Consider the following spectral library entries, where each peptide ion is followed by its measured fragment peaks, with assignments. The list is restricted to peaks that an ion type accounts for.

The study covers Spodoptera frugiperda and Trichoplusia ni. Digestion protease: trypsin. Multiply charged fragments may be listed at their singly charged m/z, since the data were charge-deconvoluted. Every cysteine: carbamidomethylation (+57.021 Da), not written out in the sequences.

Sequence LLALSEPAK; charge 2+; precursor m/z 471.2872
715.399 ... 64.4 "y7"
644.360 ... 16.1 "y6"
531.279 ... 19.3 "y5"
426.234 ... 9.2 "y4-H2O"
315.203 ... 100.0 "y3"
227.175 ... 39.6 "b2"
218.150 ... 8.8 "y2"
201.123 ... 21.6 "y2-NH3"
199.181 ... 98.2 "a2"
147.113 ... 49.1 "y1"
130.087 ... 26.8 "y1-NH3"
129.102 ... 70.6 "y1-H2O"
Match confidence: secure

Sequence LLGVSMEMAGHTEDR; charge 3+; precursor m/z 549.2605
1263.509 ... 30.0 "y11"
1176.479 ... 8.4 "y10"
1045.437 ... 33.4 "y9"
1027.422 ... 17.4 "y9-H2O"
916.394 ... 53.0 "y8"
785.353 ... 53.4 "y7"
714.317 ... 41.7 "y6"
657.295 ... 18.3 "y5"
520.236 ... 16.3 "y4"
348.122 ... 16.4 "int(SME)"
290.145 ... 17.6 "y2"
284.197 ... 17.2 "b3"
244.129 ... 23.5 "int(GVS)"
227.176 ... 28.5 "b2"
226.119 ... 14.6 "int(GVS-H2O)"
199.181 ... 100.0 "a2"
175.119 ... 66.4 "y1"
158.092 ... 9.6 "y1-NH3"
110.072 ... 37.6 "Imm-H"
Match confidence: secure

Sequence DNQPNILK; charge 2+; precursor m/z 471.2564
695.409 ... 37.0 "y6-NH3"
584.377 ... 100.0 "y5"
487.324 ... 18.2 "y4"
438.273 ... 16.1 "int(PNIL)"
373.281 ... 16.8 "y3"
358.135 ... 9.3 "b3"
341.109 ... 11.6 "b3-NH3"
325.188 ... 91.4 "int(PNI)"
260.197 ... 51.7 "y2"
244.165 ... 5.5 "y4²⁺"
242.186 ... 6.9 "y2-H2O"
230.077 ... 59.9 "b2"
213.051 ... 28.2 "b2-NH3"
212.068 ... 30.9 "b2-H2O"
202.082 ... 16.2 "a2"
147.113 ... 72.5 "y1"
130.086 ... 44.3 "y1-NH3"
129.102 ... 46.7 "y1-H2O"
Match confidence: secure

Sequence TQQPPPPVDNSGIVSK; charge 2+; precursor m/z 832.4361
1306.700 ... 87.4 "y13"
1288.685 ... 4.5 "y13-H2O"
1209.648 ... 82.9 "y12"
1191.638 ... 5.1 "y12-H2O"
1112.594 ... 100.0 "y11"
1094.585 ... 6.3 "y11-H2O"
1015.542 ... 26.5 "y10"
819.419 ... 5.9 "y8"
704.394 ... 9.5 "y7"
603.313 ... 9.4 "int(PPPPVD)"
506.262 ... 5.8 "int(PPPVD)"
409.208 ... 4.2 "int(PPVD)"
358.172 ... 16.1 "b3"
341.146 ... 5.9 "b3-NH3"
333.213 ... 8.2 "y3"
234.145 ... 17.2 "y2"
230.113 ... 57.7 "b2"
226.118 ... 4.2 "int(QP)"
216.134 ... 3.7 "y2-H2O"
212.103 ... 5.7 "b2-H2O"
202.119 ... 3.6 "a2"
195.113 ... 10.2 "int(PP)"
167.118 ... 6.2 "int(PP-CO)"
147.113 ... 8.7 "y1"
130.086 ... 4.0 "y1-NH3"
129.102 ... 8.3 "y1-H2O"
Match confidence: secure